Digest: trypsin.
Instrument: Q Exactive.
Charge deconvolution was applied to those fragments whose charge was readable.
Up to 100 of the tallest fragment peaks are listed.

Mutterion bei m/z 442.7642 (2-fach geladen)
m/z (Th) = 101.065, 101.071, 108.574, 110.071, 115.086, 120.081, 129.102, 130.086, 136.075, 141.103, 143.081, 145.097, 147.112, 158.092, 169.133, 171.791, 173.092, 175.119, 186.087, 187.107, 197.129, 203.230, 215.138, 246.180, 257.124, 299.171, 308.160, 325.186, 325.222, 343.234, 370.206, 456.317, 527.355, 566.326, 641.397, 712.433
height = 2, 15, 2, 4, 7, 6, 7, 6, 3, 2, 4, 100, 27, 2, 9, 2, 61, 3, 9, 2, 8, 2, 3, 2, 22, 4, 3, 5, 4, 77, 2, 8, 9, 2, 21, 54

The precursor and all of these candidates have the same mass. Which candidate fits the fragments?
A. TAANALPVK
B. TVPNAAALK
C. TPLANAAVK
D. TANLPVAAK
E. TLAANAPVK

A; TAANALPVK.

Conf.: near certain
Assigned peaks: 147.11 y1; 246.18 y2; 343.23 y3; 456.32 y4; 527.36 y5; 641.40 y6; 712.43 y7; 173.09 b2; 129.10 y1-18; 130.09 y1-17; 325.22 y3-18; 145.10 a2; 115.09 AA-28 internal; 143.08 AA internal; 158.09 AN-28 internal; 169.13 PV-28 internal; 186.09 AN internal; 197.13 PV internal; 257.12 AAN internal; 299.17 NAL internal; 370.21 ANAL internal